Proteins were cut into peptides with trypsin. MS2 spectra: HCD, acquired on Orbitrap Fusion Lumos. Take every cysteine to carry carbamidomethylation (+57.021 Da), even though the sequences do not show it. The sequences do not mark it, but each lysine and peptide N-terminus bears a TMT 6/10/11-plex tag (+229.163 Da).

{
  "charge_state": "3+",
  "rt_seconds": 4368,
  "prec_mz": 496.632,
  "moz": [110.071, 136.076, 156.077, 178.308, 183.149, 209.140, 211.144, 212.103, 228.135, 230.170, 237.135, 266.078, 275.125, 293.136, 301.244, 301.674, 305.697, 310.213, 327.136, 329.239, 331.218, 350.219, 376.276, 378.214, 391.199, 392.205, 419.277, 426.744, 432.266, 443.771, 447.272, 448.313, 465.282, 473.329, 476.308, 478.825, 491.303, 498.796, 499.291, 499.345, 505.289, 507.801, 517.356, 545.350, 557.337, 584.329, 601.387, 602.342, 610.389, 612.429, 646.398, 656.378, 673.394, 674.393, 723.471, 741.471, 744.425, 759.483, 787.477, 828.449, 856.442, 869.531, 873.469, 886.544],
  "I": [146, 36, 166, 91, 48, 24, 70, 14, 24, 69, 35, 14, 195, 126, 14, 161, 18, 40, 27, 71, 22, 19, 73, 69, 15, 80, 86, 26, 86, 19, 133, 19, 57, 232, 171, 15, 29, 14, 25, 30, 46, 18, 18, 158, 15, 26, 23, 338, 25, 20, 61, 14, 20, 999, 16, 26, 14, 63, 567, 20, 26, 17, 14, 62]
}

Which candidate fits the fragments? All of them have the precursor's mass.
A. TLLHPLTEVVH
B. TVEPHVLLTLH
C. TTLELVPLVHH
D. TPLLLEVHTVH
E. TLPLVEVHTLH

C
Compare the matched b and y ions: 2 for A, 4 for B, 12 for C, 2 for D and 2 for E.

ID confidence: near certain
Peak identities:
ion	m/z
y1	156.077
y2	293.136
y3	392.205
y4	505.289
y5	602.342
y5++	301.674
b1	331.218
b2	432.266
b3	545.350
b4	674.393
b5	787.477
b6	886.544
y2-H2O	275.125
b4-H2O	656.378
a3	517.356
a4	646.398
a5	759.483
internal PL-CO	183.149
internal VH-CO	209.140
internal PL	211.144
internal VH	237.135
internal LVP	310.213
internal LVH	350.219
internal PLVH	447.272
Imm-H	110.071
whole tag	230.170
Probably co-isolated: VFPNGEVQYLHPK (4+), giving y1 376.276, y2 473.329, b2 476.308, y3 610.389, y4 723.471, b5 744.425, b6 873.469